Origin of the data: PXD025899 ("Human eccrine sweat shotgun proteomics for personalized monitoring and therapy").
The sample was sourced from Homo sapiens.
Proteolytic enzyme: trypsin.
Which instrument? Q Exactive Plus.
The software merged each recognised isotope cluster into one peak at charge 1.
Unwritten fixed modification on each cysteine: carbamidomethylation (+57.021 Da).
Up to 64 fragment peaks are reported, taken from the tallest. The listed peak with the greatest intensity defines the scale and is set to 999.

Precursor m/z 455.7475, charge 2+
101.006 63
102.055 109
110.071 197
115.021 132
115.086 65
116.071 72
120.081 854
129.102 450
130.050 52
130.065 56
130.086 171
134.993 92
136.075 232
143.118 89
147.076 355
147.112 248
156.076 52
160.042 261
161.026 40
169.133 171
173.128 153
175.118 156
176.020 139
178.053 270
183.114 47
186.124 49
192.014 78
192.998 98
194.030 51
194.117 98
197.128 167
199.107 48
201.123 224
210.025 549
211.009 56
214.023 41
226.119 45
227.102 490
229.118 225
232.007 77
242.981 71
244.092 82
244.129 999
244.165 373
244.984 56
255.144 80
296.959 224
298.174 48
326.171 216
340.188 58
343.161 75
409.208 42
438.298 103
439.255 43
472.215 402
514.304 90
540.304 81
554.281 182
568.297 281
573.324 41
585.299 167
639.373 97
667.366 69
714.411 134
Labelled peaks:
| m/z | ion |
|---|---|
| 147.076 | y1 +Q |
| 244.129 | y2 +P |
| 340.188 | b3 +LPE |
| 439.255 | b4 +V |
| 568.297 | b5 +E |
| 667.366 | b6 +V |
| 130.050 | y1-NH3 |
| 226.119 | y2-H2O |
| 227.102 | y2-NH3 |
| 326.171 | y3-NH3 |
| 554.281 | y5-NH3 |
| 540.304 | a5 |
| 639.373 | a6 |
| 102.055 | imm. E |
Suggested sequence: LPEVEVPQ (confident)
Modifications: none
Theoretical neutral mass: 909.4807 Da
Error: -0.3 ppm
Intensity explained: 28%
Bond coverage: 5 of 7
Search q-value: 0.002
Protein: Nucleobindin-1 (NUCB1, Q02818)
Residues: 452-459
Residues whose order the peaks leave open: L1-E3